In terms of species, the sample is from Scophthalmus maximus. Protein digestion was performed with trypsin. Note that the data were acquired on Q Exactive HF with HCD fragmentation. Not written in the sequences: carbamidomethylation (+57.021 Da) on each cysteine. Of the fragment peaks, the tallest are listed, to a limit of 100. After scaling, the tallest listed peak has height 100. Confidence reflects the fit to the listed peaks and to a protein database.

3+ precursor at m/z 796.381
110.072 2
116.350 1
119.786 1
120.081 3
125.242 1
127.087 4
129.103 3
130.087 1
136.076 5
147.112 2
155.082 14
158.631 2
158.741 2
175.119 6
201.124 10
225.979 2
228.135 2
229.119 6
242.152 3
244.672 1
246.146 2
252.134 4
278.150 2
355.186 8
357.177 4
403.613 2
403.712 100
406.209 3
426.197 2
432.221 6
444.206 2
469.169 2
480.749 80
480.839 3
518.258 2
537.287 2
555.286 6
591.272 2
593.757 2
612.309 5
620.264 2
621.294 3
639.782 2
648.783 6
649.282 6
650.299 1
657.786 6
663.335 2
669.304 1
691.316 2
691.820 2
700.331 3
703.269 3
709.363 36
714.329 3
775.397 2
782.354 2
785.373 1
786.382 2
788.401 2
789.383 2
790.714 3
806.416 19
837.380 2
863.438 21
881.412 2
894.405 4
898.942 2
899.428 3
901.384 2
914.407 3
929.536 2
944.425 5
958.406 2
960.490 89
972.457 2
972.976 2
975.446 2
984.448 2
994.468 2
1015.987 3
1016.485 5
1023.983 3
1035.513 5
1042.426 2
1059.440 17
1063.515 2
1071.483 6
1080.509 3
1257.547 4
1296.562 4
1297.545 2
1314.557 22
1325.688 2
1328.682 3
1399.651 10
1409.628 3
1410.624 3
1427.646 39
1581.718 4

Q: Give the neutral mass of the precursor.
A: A neutral mass of 2386.121 Da follows from (m/z − 1.00728) × 3.

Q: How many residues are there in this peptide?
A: 23 residues.

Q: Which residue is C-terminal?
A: The residue is arginine (R).

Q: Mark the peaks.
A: 175.119 y1 +R | 555.286 y5 | 278.150 y5^2 | 612.309 y6 +G | 709.363 y7 +P | 355.186 y7^2 | 806.416 y8 +P | 403.712 y8^2 | 863.438 y9 +G | 432.221 y9^2 | 960.490 y10 +P | 480.749 y10^2 | 537.287 y11^2 +L | 1328.682 y14 +PTG | 898.942 y18^2 | 972.457 y19^2 +F | 1015.987 y20^2 +S | 229.119 b2 +DL | 357.177 b3 +Q | 444.206 b4 +S | 591.272 b5 +F | 944.425 b8 +SEH | 1059.440 b9 +D | 1257.547 b11 +PT | 1314.557 b12 +G | 657.786 b12^2 | 1427.646 b13 +L | 714.329 b13^2 | 1581.718 b15 +PG | 788.401 y8-H2O | 789.383 y8-NH3 | 1071.483 y21-NH3^2 | 426.197 b4-H2O | 1042.426 b9-NH3 | 620.264 b11-H2O^2 | 1296.562 b12-H2O | 1297.545 b12-NH3 | 648.783 b12-H2O^2 | 1409.628 b13-H2O | 1410.624 b13-NH3 | 782.354 b15-H2O^2 | 201.124 a2 | 1399.651 a13 | 790.714 p-NH3^3 | 127.087 int(PG-CO) | 155.082 int(PG) | 242.152 int(LQ) | 252.134 int(PGP) | 406.209 int(PGPPG) | 469.169 int(SEHD) | 110.072 immonium H | 120.081 immonium F | 649.282 b12-H2O^2 isotope | 1016.485 y20^2 isotope

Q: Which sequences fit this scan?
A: DLQSFSEHDPTGLPGPPGPPGER
Chance of being right: 99%

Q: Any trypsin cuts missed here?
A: None present.

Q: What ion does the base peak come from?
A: m/z 403.712, ion y8^2, the last 8 residues (PPGPPGER), charge 2+.

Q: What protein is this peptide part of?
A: Putative EMILIN-1-like (SMAX5B_007981, A0A2U9BAV3), residues 952 to 974 (shared; other genes: 2).